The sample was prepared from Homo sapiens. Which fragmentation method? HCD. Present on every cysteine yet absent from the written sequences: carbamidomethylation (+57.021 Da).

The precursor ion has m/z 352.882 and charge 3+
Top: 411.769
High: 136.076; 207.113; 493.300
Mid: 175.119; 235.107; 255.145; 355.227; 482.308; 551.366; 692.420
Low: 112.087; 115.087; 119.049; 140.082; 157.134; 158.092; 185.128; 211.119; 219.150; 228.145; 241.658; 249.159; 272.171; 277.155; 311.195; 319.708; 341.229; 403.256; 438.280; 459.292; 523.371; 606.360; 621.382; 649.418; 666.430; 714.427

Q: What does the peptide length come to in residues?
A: It contains 9 residues.

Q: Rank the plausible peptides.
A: AYIARPLPR - very high, 99%

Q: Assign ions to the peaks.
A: {"y1": 175.12, "y2": 272.17, "y4": 482.31, "y4 2+": 241.66, "y5 2+": 319.71, "y6 2+": 355.23, "y7 2+": 411.77, "y8 2+": 493.30, "b2": 235.11, "y1-NH3": 158.09, "y2-NH3": 255.15, "y5-NH3": 621.38, "y5-NH3 2+": 311.20, "y6-NH3": 692.42, "y7-NH3 2+": 403.26, "a2": 207.11, "internal IA-CO": 157.13, "internal IA": 185.13, "internal AR": 228.15, "internal YI-CO": 249.16, "internal YI": 277.16, "internal IAR": 341.23, "internal IARP": 438.28, "imm. R-NH3": 112.09, "imm. Y": 136.08}

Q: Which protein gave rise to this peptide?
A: C-C motif chemokine 5 (CCL5, P13501), residues 36 to 44.

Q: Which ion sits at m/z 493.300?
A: The m/z 493.300 peak is y8 2+, meaning the last 8 residues (YIARPLPR), charge 2+.

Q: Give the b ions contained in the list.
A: b2.

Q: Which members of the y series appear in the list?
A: y1, y2, y4, y5, y6, y7 and y8.